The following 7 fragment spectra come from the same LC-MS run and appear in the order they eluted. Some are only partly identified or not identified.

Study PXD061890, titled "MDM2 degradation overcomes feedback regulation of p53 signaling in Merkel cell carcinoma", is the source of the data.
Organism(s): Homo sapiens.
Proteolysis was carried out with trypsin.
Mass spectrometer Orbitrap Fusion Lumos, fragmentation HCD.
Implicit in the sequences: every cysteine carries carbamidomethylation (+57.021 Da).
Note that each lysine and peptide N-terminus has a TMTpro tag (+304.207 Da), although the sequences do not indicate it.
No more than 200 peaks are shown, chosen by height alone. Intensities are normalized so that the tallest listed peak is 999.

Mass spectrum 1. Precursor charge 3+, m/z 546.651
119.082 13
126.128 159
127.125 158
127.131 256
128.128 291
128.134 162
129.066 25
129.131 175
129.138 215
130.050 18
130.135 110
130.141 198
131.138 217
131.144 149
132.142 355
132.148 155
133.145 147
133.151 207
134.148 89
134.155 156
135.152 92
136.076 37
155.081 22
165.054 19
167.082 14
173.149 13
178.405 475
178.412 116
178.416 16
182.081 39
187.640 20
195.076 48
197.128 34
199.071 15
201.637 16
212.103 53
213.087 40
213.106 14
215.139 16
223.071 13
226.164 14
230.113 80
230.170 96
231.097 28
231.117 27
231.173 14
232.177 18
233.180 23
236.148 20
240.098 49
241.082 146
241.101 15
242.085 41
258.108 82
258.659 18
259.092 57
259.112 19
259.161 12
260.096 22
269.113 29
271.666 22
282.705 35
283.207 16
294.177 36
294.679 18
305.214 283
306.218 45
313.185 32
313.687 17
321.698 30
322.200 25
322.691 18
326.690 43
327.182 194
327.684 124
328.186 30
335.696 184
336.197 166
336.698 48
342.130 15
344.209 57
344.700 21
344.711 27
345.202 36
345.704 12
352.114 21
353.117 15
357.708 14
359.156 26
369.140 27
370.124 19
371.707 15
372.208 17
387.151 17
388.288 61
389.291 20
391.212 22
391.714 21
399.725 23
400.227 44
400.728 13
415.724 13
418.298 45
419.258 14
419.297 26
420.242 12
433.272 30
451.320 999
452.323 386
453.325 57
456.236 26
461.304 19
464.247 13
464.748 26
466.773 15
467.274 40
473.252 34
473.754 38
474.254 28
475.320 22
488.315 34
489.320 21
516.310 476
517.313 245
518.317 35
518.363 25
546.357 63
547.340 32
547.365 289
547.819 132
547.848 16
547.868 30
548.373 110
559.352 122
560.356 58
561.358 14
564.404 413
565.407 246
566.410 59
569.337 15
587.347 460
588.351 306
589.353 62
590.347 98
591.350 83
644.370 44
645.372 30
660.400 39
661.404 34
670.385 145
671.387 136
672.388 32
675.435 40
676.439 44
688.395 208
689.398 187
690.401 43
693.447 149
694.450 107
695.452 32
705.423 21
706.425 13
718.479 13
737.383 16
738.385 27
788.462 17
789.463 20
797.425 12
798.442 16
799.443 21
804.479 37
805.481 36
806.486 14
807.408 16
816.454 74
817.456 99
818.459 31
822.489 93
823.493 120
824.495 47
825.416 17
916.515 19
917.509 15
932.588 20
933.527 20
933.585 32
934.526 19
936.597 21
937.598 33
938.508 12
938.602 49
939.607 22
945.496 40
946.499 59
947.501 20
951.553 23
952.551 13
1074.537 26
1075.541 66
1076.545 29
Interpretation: PNATQEELK
Estimated confidence: high, 99%
Alternatives: none
Modified residues: only the fixed ones | Formula: C59[13C]14H122N14[15N]4O23 | Bonds covered: 7 of 8
Ion assignments:
- 451.320: y1
- 516.310: b2
- 587.347: b3
- 564.404: y2
- 452.323: y1 isotope
- 132.142: reporter
- 588.351: b3 isotope
- 128.128: reporter
- 305.214: intact tag
- 127.131: reporter
- 565.407: y2 isotope
- 517.313: b2 isotope
- 131.138: reporter
- 129.138: reporter
- 688.395: b4
- 133.151: reporter
- 130.141: reporter
- 689.398: b4 isotope
- 129.131: reporter
- 128.134: reporter
- 126.128: reporter
- 127.125: reporter
- 134.155: reporter
- 132.148: reporter
- 131.144: reporter
- 693.447: y3
- 133.145: reporter
- 241.082: int EE-H2O
- 670.385: b4-H2O
- 559.352: a3
- 130.135: reporter
- 694.450: y3 isotope
- 822.489: y4
- 135.152: reporter
- 134.148: reporter
- 258.108: int QE
- 230.113: int TQ
- 816.454: b5
- 589.353: b3 2nd isotope
- 566.410: y2 2nd isotope
- 560.356: a3 isotope
- 453.325: y1 2nd isotope
- 259.092: int EE
- 212.103: int TQ-H2O
- 240.098: int QE-H2O
- 306.218: intact tag isotope
- 690.401: b4 2nd isotope
- 242.085: int EE-H2O isotope
- 675.435: y3-H2O
- 945.496: b6
- 660.400: a4
- 804.479: y4-H2O
- 805.481: y4-H2O isotope
- 282.705: y2 2+
- 518.317: b2 2nd isotope
- 488.315: a2
- 661.404: a4 isotope
- 695.452: y3 2nd isotope
- 231.097: int EE-CO
- 231.117: int TQ isotope
- 369.140: int QEE-H2O
- 1074.537: b7
- 359.156: int TQE
- 260.096: int EE isotope
- 489.320: a2 isotope
- 933.527: y5-NH3
- 259.112: int QE isotope
- 934.526: y5-NH3 isotope
- 387.151: int QEE
- 788.462: a5
- 283.207: y2 2+ isotope
- 798.442: b5-H2O
- 569.337: b3-H2O
- 241.101: int QE-H2O isotope
- 466.773: y5-H2O 2+
- 806.486: y4-H2O 2nd isotope
- 213.106: int TQ-H2O isotope
- 561.358: a3 2nd isotope
- 226.164: y1 2+

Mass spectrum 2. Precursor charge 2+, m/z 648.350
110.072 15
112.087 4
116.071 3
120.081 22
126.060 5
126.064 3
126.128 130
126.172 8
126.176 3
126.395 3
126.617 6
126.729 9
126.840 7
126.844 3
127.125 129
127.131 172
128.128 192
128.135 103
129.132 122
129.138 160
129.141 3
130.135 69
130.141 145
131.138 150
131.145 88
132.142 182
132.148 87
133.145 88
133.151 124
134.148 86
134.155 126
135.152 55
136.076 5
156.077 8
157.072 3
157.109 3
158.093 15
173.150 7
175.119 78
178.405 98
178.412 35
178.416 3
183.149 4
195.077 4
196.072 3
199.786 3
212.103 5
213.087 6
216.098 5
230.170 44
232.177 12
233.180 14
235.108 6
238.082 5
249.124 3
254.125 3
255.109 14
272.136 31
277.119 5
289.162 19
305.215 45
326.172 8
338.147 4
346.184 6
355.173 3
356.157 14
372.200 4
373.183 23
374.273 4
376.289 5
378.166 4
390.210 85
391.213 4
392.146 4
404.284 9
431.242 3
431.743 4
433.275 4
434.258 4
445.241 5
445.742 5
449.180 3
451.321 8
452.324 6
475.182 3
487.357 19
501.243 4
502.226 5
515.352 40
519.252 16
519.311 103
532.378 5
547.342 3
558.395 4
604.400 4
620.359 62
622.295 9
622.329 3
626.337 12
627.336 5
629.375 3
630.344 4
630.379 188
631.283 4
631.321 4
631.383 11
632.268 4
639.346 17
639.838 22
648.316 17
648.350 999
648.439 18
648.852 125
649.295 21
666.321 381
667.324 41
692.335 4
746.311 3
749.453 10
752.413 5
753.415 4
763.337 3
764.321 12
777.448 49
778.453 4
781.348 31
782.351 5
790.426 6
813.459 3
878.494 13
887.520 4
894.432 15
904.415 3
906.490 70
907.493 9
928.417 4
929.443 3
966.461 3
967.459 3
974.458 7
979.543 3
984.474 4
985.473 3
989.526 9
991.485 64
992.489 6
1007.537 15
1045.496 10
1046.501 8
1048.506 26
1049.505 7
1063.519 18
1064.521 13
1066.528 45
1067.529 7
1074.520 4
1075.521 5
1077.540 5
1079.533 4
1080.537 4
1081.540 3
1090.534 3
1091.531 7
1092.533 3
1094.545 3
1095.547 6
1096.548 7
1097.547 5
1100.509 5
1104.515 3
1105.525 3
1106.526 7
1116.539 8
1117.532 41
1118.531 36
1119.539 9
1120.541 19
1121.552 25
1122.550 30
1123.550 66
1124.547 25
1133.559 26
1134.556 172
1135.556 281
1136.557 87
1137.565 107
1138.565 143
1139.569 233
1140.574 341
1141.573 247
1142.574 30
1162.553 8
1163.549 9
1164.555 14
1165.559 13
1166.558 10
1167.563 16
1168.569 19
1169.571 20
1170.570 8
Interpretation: PIDFETNR
Estimated confidence: high, 99%
Alternatives: none
Modified residues: only the fixed ones | Formula: C51[13C]7H91N13[15N]2O18 | Bonds covered: 7 of 7
Ion assignments:
- 648.350: precursor 2+
- 666.321: y5
- 128.128: reporter
- 630.379: b3
- 132.142: reporter
- 127.131: reporter
- 129.138: reporter
- 131.138: reporter
- 130.141: reporter
- 126.128: reporter
- 127.125: reporter
- 134.155: reporter
- 648.852: precursor 2+ isotope
- 133.151: reporter
- 129.132: reporter
- 128.135: reporter
- 133.145: reporter
- 131.145: reporter
- 132.148: reporter
- 134.148: reporter
- 390.210: y3
- 175.119: y1
- 906.490: b5
- 130.135: reporter
- 135.152: reporter
- 777.448: b4
- 305.215: intact tag
- 667.324: y5 isotope
- 515.352: b2
- 781.348: y6
- 272.136: y2-NH3
- 373.183: y3-NH3
- 120.081: F immonium
- 639.838: precursor-NH3 2+
- 289.162: y2
- 487.357: a2
- 639.346: precursor-H2O 2+
- 519.252: y4
- 1007.537: b6
- 894.432: y7
- 158.093: y1-NH3
- 878.494: a5
- 764.321: y6-NH3
- 631.383: b3 isotope
- 749.453: a4
- 989.526: b6-H2O
- 907.493: b5 isotope
- 782.351: y6 isotope
- 502.226: y4-NH3
- 392.146: int DFE
- 391.213: y3 isotope
- 374.273: a1
- 378.166: int FET
- 501.243: y4-H2O
- 778.453: b4 isotope
- 372.200: y3-H2O
- 112.087: R-NH3 immonium
- 763.337: y6-H2O
- 979.543: a6
- 157.109: y1-H2O
- 129.141: reporter

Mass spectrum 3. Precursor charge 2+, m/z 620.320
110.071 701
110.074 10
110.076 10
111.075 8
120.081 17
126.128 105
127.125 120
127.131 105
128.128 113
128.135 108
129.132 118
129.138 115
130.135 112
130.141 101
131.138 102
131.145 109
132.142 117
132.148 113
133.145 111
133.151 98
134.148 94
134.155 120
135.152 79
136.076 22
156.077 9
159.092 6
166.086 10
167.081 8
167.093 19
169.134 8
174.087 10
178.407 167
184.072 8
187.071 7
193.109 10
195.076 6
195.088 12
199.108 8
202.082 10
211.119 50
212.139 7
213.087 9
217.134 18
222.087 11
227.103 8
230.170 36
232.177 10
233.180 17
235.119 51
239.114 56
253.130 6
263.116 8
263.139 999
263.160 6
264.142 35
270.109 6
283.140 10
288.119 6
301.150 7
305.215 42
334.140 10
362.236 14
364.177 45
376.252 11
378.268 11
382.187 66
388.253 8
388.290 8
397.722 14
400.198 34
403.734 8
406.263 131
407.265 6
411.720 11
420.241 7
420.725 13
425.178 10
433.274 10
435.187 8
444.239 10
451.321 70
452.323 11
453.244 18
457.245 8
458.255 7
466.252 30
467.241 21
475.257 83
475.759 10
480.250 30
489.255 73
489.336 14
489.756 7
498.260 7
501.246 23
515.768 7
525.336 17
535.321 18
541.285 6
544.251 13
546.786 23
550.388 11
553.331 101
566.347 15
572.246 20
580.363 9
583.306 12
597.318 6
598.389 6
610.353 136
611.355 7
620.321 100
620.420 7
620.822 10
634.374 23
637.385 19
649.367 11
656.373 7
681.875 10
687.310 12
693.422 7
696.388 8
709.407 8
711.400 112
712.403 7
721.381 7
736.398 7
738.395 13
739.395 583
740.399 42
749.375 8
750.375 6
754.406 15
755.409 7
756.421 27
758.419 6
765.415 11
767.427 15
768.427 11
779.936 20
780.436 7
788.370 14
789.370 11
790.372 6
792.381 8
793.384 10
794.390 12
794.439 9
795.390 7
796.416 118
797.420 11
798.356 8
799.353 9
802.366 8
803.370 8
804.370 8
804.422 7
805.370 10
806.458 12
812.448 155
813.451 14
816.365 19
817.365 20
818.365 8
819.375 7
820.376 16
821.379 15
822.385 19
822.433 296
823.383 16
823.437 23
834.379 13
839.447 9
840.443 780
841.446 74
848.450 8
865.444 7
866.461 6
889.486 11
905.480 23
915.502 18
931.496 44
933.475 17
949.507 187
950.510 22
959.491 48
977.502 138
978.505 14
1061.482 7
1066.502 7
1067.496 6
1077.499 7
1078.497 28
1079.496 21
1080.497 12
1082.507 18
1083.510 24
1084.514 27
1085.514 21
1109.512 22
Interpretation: TFGETHPF
Estimated confidence: high, 99%
Alternatives: none
Modified residues: only the fixed ones | Formula: C52[13C]7H83N11[15N]2O16 | Bonds covered: 7 of 7
Ion assignments:
- 263.139: y2
- 840.443: b5
- 110.071: H immonium
- 739.395: b4
- 822.433: b5-H2O
- 949.507: a6
- 812.448: a5
- 977.502: b6
- 610.353: b3
- 406.263: b1
- 134.155: reporter
- 127.125: reporter
- 129.132: reporter
- 132.142: reporter
- 129.138: reporter
- 128.128: reporter
- 132.148: reporter
- 130.135: reporter
- 711.400: a4
- 133.145: reporter
- 131.145: reporter
- 128.135: reporter
- 126.128: reporter
- 127.131: reporter
- 131.138: reporter
- 553.331: b2
- 130.141: reporter
- 620.321: precursor 2+
- 133.151: reporter
- 134.148: reporter
- 135.152: reporter
- 841.446: b5 isotope
- 489.255: b6 2+
- 382.187: y3-H2O
- 239.114: int TH
- 235.119: int HP
- 211.119: int TH-CO
- 959.491: b6-H2O
- 740.399: b4 isotope
- 305.215: intact tag
- 264.142: y2 isotope
- 400.198: y3
- 480.250: b6-H2O 2+
- 823.437: b5-H2O isotope
- 501.246: y4
- 950.510: a6 isotope
- 816.365: y7-H2O
- 535.321: b2-H2O
- 525.336: a2
- 120.081: F immonium
- 978.505: b6 isotope
- 813.451: a5 isotope
- 834.379: y7
- 687.310: y6
- 378.268: a1
- 166.086: y1
- 620.822: precursor 2+ isotope
- 334.140: int FGE
- 425.178: int GETH
- 435.187: int FGET
- 111.075: H immonium isotope
- 489.756: b6 2+ isotope
- 187.071: int GE
- 721.381: b4-H2O
- 611.355: b3 isotope
- 712.403: a4 isotope
- 288.119: int GET
- 270.109: int GET-H2O
- 407.265: b1 isotope

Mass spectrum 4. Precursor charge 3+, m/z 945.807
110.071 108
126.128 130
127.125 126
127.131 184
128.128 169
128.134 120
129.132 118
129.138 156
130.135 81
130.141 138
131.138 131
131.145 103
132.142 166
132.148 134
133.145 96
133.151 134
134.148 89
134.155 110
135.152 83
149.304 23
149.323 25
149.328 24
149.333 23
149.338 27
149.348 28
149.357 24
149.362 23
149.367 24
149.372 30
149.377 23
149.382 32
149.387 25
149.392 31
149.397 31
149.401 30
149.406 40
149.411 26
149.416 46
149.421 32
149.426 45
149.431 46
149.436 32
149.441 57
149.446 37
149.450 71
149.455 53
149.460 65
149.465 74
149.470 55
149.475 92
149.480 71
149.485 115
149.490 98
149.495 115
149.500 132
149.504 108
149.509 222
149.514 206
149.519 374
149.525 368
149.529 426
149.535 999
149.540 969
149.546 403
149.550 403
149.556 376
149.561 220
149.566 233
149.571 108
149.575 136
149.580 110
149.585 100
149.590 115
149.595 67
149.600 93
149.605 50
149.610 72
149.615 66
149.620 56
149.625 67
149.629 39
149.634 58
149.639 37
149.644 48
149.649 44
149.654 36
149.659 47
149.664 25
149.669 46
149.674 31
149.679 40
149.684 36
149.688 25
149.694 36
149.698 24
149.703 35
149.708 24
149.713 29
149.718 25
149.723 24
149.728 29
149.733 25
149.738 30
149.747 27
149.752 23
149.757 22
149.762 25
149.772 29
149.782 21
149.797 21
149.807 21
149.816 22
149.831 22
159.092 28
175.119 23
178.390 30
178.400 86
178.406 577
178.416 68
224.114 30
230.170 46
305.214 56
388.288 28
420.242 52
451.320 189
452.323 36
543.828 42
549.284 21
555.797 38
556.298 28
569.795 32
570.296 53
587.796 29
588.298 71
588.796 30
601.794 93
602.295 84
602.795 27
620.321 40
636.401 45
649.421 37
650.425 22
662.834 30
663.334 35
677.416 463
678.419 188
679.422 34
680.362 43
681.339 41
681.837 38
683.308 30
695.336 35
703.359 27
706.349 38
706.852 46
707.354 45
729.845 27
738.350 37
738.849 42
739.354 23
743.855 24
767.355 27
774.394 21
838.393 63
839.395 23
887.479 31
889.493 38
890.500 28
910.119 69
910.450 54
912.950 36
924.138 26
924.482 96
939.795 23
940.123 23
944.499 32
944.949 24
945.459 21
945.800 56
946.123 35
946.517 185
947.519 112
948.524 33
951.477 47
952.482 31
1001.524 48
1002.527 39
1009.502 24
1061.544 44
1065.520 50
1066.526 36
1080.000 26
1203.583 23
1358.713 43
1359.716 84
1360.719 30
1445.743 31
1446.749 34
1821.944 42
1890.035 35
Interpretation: DEAM(+15.99)AIGGHWSPSLDGPDPEK picked at isotope +2
Estimated confidence: fairly high, 90%
Alternatives: none
Modified residues: oxidation on M4 | Formula: C111[13C]14H191N27[15N]4O41S | Bonds covered: 14 of 20
Ion assignments:
- 677.416: y3
- 451.320: y1
- 678.419: y3 isotope
- 127.131: reporter
- 128.128: reporter
- 132.142: reporter
- 129.138: reporter
- 130.141: reporter
- 133.151: reporter
- 132.148: reporter
- 131.138: reporter
- 126.128: reporter
- 127.125: reporter
- 128.134: reporter
- 129.132: reporter
- 134.155: reporter
- 110.071: H immonium
- 131.145: reporter
- 133.145: reporter
- 601.794: b9 2+
- 134.148: reporter
- 602.295: b9 2+ isotope
- 1359.716: y10 isotope
- 135.152: reporter
- 130.135: reporter
- 838.393: b5
- 305.214: intact tag
- 420.242: b1
- 1065.520: b8
- 1001.524: b8-CH4SO
- 951.477: b6
- 1061.544: y7
- 1358.713: y10
- 738.849: b11 2+ isotope
- 620.321: b3
- 1002.527: b8-CH4SO isotope
- 889.493: y5
- 738.350: b11 2+
- 452.323: y1 isotope
- 1066.526: b8 isotope
- 1446.749: y11 isotope
- 679.422: y3 2nd isotope
- 944.499: b7-CH4SO
- 1445.743: y11
- 952.482: b6 isotope
- 887.479: b6-CH4SO
- 1360.719: y10 2nd isotope
- 159.092: W immonium
- 890.500: y5 isotope
- 602.795: b9 2+ 2nd isotope
- 703.359: b4-CH4SO
- 767.355: b4
- 839.395: b5 isotope
- 739.354: b11 2+ 2nd isotope
- 774.394: b5-CH4SO
- 549.284: b2

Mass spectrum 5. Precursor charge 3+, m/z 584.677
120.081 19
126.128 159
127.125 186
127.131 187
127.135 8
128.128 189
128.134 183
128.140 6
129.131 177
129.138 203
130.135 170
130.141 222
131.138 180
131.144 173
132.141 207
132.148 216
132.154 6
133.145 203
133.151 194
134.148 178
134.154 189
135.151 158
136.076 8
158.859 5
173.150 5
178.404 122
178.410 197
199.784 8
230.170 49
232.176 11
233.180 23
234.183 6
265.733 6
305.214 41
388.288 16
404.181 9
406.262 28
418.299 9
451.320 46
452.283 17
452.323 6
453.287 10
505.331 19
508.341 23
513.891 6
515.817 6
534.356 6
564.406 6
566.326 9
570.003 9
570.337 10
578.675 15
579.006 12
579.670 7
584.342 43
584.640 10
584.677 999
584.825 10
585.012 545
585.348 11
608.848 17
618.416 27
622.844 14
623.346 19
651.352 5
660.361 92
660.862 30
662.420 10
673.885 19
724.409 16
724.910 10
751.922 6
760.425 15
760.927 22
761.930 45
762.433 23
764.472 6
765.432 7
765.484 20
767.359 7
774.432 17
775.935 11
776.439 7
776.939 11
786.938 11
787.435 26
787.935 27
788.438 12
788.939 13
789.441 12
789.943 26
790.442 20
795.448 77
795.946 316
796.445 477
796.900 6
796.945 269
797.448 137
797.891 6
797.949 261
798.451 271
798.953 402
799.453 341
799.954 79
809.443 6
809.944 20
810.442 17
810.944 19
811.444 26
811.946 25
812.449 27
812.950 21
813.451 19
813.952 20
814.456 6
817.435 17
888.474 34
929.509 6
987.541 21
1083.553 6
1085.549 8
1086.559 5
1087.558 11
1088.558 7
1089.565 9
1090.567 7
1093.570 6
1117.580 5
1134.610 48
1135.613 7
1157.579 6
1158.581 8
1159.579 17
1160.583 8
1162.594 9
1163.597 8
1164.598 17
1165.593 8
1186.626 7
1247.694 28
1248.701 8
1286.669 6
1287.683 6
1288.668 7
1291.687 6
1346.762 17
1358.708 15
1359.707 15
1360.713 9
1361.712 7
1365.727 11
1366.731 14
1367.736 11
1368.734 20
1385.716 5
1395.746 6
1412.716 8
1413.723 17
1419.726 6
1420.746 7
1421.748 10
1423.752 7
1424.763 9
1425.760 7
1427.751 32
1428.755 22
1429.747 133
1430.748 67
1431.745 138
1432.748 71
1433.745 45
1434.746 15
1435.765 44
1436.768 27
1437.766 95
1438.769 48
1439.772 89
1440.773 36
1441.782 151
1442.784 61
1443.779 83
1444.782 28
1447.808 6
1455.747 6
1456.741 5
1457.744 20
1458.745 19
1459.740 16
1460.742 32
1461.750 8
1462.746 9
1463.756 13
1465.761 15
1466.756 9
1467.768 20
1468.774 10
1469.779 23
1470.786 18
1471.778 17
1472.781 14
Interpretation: TVIFVATGEGK, carrying a sodium ion in place of a proton (+21.982 Da) at an undetermined site
Estimated confidence: low, 40%
Alternatives: none
Ion assignments:
- 584.677: precursor 3+
- 585.012: precursor 3+ isotope
- 130.141: reporter
- 132.148: reporter
- 132.141: reporter
- 129.138: reporter
- 133.145: reporter
- 133.151: reporter
- 128.128: reporter
- 134.154: reporter
- 127.131: reporter
- 127.125: reporter
- 128.134: reporter
- 131.138: reporter
- 134.148: reporter
- 129.131: reporter
- 131.144: reporter
- 130.135: reporter
- 126.128: reporter
- 135.151: reporter
- 1134.610: y8
- 451.320: y1
- 305.214: intact tag
- 888.474: y6
- 1247.694: y9
- 406.262: b1
- 618.416: b3
- 508.341: y2
- 987.541: y7
- 765.484: b4
- 505.331: b2
- 120.081: F immonium
- 673.885: y10 2+
- 1346.762: y10
- 817.435: y5
- 578.675: precursor-H2O 3+
- 579.006: precursor-H2O 3+ isotope
- 585.348: precursor 3+ 2nd isotope
- 1248.701: y9 isotope
- 127.135: reporter
- 1135.613: y8 isotope
- 132.154: reporter
- 452.323: y1 isotope
- 128.140: reporter
- 1117.580: y8-NH3

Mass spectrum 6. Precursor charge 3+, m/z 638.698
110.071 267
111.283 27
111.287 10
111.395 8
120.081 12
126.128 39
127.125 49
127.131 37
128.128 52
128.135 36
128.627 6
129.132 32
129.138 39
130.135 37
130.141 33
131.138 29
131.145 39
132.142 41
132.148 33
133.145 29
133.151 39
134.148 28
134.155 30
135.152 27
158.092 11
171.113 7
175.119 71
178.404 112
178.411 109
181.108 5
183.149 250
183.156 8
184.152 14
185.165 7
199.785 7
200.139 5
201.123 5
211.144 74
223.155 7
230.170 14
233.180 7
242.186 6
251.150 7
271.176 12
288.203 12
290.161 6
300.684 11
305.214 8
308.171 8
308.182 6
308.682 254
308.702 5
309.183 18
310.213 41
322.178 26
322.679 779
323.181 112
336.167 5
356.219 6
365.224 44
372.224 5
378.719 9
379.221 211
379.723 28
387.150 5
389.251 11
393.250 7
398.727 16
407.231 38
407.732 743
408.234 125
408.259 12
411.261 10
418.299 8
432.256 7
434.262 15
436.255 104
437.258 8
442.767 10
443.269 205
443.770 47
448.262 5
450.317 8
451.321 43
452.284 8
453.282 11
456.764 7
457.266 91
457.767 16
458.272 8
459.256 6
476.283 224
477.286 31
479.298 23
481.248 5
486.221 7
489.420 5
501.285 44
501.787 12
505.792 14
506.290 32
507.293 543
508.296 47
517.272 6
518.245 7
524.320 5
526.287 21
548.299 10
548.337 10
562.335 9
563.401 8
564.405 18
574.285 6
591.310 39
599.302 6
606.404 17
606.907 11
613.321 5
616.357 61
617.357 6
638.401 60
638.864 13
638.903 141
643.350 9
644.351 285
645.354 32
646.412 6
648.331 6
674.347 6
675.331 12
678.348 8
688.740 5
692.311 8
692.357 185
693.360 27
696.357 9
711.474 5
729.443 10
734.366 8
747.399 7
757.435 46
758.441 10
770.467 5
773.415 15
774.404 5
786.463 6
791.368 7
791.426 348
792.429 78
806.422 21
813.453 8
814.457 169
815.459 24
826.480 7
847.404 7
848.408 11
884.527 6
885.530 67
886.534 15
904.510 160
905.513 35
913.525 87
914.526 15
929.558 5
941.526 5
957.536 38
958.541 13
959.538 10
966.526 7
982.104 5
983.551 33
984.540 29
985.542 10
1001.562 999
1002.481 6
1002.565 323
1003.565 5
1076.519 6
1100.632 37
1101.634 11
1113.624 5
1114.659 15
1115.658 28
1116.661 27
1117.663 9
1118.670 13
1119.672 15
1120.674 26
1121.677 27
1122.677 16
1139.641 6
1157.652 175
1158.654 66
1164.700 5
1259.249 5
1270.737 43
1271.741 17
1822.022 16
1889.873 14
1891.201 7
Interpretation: MAHLGVPIVTDSTLR
Estimated confidence: high, 99%
Alternatives: none
Modified residues: only the fixed ones | Formula: C78[13C]7H145N21[15N]2O24S | Bonds covered: 14 of 14
Ion assignments:
- 1001.562: y9
- 322.679: b3 2+
- 407.732: b5 2+
- 507.293: b2
- 791.426: y7
- 1002.565: y9 isotope
- 644.351: b3
- 110.071: H immonium
- 183.149: int PI-CO
- 476.283: y4
- 379.221: b4 2+
- 692.357: y6
- 1157.652: y11
- 814.457: b5
- 904.510: y8
- 408.234: b5 2+ isotope
- 323.181: b3 2+ isotope
- 436.255: b1
- 457.266: b6 2+
- 913.525: b6
- 792.429: y7 isotope
- 211.144: int PI
- 175.119: y1
- 885.530: a6
- 1158.654: y11 isotope
- 616.357: a3
- 128.128: reporter
- 127.125: reporter
- 508.296: b2 isotope
- 757.435: b4
- 501.285: y9 2+
- 1270.737: y12
- 310.213: int VPI
- 132.142: reporter
- 133.151: reporter
- 126.128: reporter
- 131.145: reporter
- 591.310: y5
- 129.138: reporter
- 1100.632: y10
- 130.135: reporter
- 127.131: reporter
- 128.135: reporter
- 905.513: y8 isotope
- 132.148: reporter
- 130.141: reporter
- 983.551: y9-H2O
- 129.132: reporter
- 645.354: b3 isotope
- 477.286: y4 isotope
- 134.155: reporter
- 984.540: y9-NH3
- 131.138: reporter
- 133.145: reporter
- 379.723: b4 2+ isotope
- 134.148: reporter
- 693.360: y6 isotope
- 135.152: reporter
- 815.459: b5 isotope
- 479.298: a2
- 526.287: int PIVTD
- 1271.741: y12 isotope
- 398.727: b5-H2O 2+
- 457.767: b6 2+ isotope
- 773.415: y7-H2O
- 886.534: a6 isotope
- 914.526: b6 isotope
- 184.152: int PI-CO isotope
- 505.792: b7 2+
- 271.176: y2-NH3
- 501.787: y9 2+ isotope
- 675.331: y6-NH3
- 408.259: a1
- 288.203: y2
- 1101.634: y10 isotope
- 158.092: y1-NH3
- 389.251: y3
- 411.261: int PIVT
- 729.443: a4
- 985.542: y9-NH3 isotope
- 758.441: b4 isotope
- 562.335: b8 2+
- 308.171: int HLG
- 458.272: y4-H2O
- 437.258: b1 isotope
- 305.214: intact tag
- 171.113: int LG
- 251.150: int HL
- 223.155: int HL-CO
- 574.285: y5-NH3
- 674.347: y6-H2O
- 1139.641: y11-H2O
- 617.357: a3 isotope
- 459.256: y4-NH3
- 786.463: a5
- 372.224: y3-NH3
- 774.404: y7-NH3
- 1003.565: y9 2nd isotope
- 201.123: int VT
- 613.321: int PIVTDS
- 448.262: b6-H2O 2+

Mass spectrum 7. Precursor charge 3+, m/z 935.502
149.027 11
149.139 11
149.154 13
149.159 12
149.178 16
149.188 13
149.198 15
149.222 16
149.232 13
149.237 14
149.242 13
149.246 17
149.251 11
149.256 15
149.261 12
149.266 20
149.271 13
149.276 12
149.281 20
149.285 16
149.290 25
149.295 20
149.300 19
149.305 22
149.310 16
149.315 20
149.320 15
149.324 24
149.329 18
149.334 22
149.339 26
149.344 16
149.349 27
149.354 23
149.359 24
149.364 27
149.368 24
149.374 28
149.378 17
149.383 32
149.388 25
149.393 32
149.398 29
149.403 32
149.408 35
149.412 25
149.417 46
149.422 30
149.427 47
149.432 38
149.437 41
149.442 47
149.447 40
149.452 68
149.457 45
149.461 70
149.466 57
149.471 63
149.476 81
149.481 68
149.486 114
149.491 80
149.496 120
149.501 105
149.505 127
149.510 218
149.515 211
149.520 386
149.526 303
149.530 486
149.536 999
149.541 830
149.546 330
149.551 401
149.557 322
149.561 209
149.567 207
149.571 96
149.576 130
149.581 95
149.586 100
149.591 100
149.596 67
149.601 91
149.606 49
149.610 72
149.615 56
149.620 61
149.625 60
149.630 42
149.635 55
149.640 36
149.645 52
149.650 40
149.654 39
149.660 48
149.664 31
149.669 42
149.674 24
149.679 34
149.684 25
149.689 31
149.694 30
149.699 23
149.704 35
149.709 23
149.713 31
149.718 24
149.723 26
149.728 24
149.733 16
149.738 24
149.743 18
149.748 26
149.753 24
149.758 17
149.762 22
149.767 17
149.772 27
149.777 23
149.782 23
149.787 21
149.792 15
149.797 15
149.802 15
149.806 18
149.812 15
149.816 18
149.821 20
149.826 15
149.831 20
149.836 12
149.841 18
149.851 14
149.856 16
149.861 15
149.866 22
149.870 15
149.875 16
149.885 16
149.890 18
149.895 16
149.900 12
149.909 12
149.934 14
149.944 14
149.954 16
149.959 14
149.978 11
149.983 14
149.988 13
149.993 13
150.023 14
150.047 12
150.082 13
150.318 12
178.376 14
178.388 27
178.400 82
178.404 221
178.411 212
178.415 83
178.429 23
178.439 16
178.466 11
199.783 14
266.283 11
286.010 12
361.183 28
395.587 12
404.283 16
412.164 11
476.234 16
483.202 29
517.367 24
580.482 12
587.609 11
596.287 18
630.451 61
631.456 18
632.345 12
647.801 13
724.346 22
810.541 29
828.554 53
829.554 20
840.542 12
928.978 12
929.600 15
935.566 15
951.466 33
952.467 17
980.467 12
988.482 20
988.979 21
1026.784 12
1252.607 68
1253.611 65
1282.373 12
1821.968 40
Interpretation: VLLPTPPCGALQPGFPLQHDGER picked at isotope +1
Estimated confidence: very low, 30%
Alternatives: none
Ion assignments:
- 1252.607: y11
- 1253.611: y11 isotope
- 630.451: b3
- 828.554: b5
- 951.466: y8
- 810.541: b5-H2O
- 361.183: y3
- 517.367: b2
- 988.979: y18 2+ isotope
- 829.554: b5 isotope
- 988.482: y18 2+
- 631.456: b3 isotope
- 952.467: y8 isotope
- 476.234: y8 2+
- 404.283: b1